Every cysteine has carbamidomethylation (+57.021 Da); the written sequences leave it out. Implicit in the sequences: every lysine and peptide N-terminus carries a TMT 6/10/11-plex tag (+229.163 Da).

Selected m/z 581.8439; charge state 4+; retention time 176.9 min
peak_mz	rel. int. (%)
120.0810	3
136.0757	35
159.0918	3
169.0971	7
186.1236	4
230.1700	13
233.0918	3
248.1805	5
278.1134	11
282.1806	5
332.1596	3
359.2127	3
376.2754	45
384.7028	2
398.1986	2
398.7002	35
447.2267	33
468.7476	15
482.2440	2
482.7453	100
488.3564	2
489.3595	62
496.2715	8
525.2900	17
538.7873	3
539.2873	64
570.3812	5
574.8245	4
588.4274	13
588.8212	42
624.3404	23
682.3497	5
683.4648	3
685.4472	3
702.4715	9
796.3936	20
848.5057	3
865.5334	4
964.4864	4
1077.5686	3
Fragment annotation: y1 = 376.2754 | y2 = 489.3595 | y3 = 588.4274 | y4 = 702.4715 | y5 = 865.5334 | b1 = 359.2127 | b2 = 496.2715 | b3 = 682.3497 | b4 = 796.3936 | b4²⁺ = 398.7002 | b5²⁺ = 447.2267 | b6 = 964.4864 | b6²⁺ = 482.7453 | b7 = 1077.5686 | b7²⁺ = 539.2873 | b8²⁺ = 588.8212 | b9²⁺ = 624.3404 | y4-NH3 = 685.4472 | y5-NH3 = 848.5057 | internal PA = 169.0971 | internal YN = 278.1134 | internal PAI = 282.1806 | imm. Y = 136.0757 | imm. W = 159.0918 | whole tag = 230.1700
Sequence: EHWNPAIVALVYNVLK
Probability: 0.99
Elemental formula: C105[13C]8H176N24[15N]2O26
Precursor error: +0.3 ppm
Intensity explained: 88%
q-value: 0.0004
Source protein: Serine/threonine-protein phosphatase 2A 56 kDa regulatory subunit epsilon isoform (PPP2R5E, Q16537)
Species: Homo sapiens
Measured neutral mass: 2323.346 Da

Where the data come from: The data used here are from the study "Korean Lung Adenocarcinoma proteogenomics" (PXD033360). The sample was sourced from Homo sapiens. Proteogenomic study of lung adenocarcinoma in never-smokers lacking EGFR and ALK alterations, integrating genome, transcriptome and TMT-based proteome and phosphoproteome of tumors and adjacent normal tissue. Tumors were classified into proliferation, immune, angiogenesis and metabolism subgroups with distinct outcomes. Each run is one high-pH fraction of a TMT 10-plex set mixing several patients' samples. The sample: material: lung tissue; clinical group: never-smoker lung adenocarcinoma without EGFR or ALK alteration; extract: tryptic peptides, high-pH reversed-phase fraction, global proteome; fraction: 2. enzyme=trypsin. The instrument was Q Exactive, and the fragmentation method was HCD.